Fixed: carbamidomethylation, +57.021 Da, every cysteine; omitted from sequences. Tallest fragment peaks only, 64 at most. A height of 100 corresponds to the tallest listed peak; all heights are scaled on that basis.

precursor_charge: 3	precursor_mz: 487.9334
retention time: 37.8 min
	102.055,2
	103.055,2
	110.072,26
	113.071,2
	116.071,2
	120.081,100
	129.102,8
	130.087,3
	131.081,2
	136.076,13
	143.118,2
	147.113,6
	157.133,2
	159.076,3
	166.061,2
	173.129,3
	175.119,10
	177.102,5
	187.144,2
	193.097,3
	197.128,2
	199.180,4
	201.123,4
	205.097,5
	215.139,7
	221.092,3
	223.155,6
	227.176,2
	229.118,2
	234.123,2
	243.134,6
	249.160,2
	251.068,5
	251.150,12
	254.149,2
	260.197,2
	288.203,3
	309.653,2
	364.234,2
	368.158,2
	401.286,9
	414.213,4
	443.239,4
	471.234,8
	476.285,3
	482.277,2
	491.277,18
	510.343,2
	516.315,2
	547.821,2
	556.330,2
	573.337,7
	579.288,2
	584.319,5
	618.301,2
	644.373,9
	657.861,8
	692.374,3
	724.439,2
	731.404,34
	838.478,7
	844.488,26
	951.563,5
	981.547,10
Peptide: FGYIHLSAGDLLR
How sure: 0.99
Modified residues: none | Bond coverage: 12 of 12 | Residues whose order the peaks leave open: none
Assignments: 110.072 = imm H, 120.081 = imm F, 131.081 = internal SA-CO, 136.076 = imm Y, 159.076 = internal SA, 173.129 = internal LS-CO, 175.119 = y1, 177.102 = a2, 193.097 = internal GY-CO, 199.180 = internal LL-CO, 201.123 = internal LS, 205.097 = b2, 221.092 = internal GY, 223.155 = internal IH-CO, 227.176 = internal LL, 229.118 = internal DL, 251.150 = internal IH, 288.203 = y2, 309.653 = b5^2, 364.234 = internal IHL, 368.158 = b3, 401.286 = y3, 414.213 = internal YIH, 471.234 = internal GYIH, 482.277 = y9-H2O^2, 491.277 = y9^2, 516.315 = y4, 547.821 = y10^2, 573.337 = y5, 618.301 = b5, 644.373 = y6, 657.861 = y12^2, 731.404 = y7, 844.488 = y8, 981.547 = y9

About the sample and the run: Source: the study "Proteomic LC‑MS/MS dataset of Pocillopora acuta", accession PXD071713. Source species: Pocillopora acuta. Sample conditions: material: whole larvae (pool of 10); time: planula larva. Proteins were cut into peptides with trypsin. Run on Q Exactive HF, fragmented with HCD.